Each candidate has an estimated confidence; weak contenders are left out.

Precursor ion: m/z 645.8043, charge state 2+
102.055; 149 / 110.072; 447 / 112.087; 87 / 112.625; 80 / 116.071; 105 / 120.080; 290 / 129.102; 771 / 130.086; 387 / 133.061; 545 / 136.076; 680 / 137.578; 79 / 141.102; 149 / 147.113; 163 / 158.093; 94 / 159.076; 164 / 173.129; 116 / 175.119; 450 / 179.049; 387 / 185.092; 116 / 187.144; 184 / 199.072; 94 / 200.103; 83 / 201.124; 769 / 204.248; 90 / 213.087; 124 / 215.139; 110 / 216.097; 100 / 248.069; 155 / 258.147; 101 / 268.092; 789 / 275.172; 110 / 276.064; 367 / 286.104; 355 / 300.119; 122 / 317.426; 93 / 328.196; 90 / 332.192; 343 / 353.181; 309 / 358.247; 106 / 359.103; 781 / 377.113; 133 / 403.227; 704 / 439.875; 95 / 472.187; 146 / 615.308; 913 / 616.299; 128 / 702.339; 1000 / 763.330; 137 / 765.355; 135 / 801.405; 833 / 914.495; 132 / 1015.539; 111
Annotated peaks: 147.113 [y1 +K]; 275.172 [y3 +GA]; 332.192 [y4 +G]; 403.227 [y5 +A]; 615.308 [y7 +PD]; 702.339 [y8 +S]; 801.405 [y9 +V]; 914.495 [y10 +I]; 1015.539 [y11 +T]; 276.064 [b2 +N(+0.98)C(+57.02)]; 377.113 [b3 +T]; 129.102 [y1-H2O]; 130.086 [y1-NH3]; 201.124 [y2-NH3]; 258.147 [y3-NH3]; 359.103 [b3-H2O]; 472.187 [b4-H2O]; 248.069 [a2]; 185.092 [SP internal]; 187.144 [TI-CO internal]; 213.087 [PD internal]; 215.139 [TI internal]; 300.119 [SPD internal]
Best hit: N(+0.98)C(+57.02)TIVSPDAGGAK
Reliability: 99%
Modifications: deamidation on N1 and carbamidomethylation on C2
Molecular formula: C52H87N15O21S
Theoretical neutral mass: 1289.5922 Da
Precursor error: +1.5 ppm
Intensity explained: 57%
Cleavages seen: 9 of 12
Protein: Ribose-phosphate pyrophosphokinase 1 (PRPS1, P60891)
Residues: 164-176
Protein's organism: Homo sapiens

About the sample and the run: Sample species: Homo sapiens. Conditions of this sample: strain: HUVEC (primary human umbilical vein endothelial cells); material: endothelial cells; treatment: interleukin 1-beta; extract: cytoplasmic fraction; method: Q Exactive, data-dependent acquisition, label-free. Proteolytic enzyme: trypsin. The spectra were recorded with HCD fragmentation.